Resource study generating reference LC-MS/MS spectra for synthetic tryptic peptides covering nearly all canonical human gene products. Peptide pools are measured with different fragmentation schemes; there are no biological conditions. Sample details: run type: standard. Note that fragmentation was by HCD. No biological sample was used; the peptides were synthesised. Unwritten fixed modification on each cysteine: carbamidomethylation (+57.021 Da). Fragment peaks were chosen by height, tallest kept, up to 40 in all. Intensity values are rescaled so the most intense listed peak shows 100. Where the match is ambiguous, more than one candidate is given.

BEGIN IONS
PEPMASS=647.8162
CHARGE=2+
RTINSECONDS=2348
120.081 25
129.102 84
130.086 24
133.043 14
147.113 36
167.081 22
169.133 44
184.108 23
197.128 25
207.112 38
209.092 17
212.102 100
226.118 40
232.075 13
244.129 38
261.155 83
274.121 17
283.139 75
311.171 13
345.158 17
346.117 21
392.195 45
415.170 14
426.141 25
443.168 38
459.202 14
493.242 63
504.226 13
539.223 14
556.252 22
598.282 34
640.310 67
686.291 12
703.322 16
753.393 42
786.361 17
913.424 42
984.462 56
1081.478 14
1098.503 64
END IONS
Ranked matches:
- VPNACLFTMNK | confident
Formula: C56H91N15O16S2 | Monoisotopic mass: 1293.6210 Da | Precursor mass error: -2.4 ppm | Bond coverage: 10 of 10 | Neutral mass: 1293.618 Da | Residues the ladder does not order: none
Fragment ions: {"147.113": "y1+", "261.155": "y2+", "392.195": "y3+", "493.242": "y4+", "640.310": "y5+", "753.393": "y6+", "913.424": "y7+", "984.462": "y8+", "1098.503": "y9+", "598.282": "y10++", "197.128": "b2+", "311.171": "b3+", "129.102": "y1-H2O+", "130.086": "y1-NH3+", "244.129": "y2-NH3+", "1081.478": "y9-NH3+", "169.133": "a2+", "184.108": "internal PN-CO", "212.102": "internal PN", "232.075": "internal AC", "274.121": "internal CL", "283.139": "internal PNA", "345.158": "internal ACL", "346.117": "internal NAC", "443.168": "internal PNAC", "459.202": "internal NACL", "556.252": "internal PNACL", "703.322": "internal PNACLF", "120.081": "immonium F", "133.043": "immonium C(cam)"}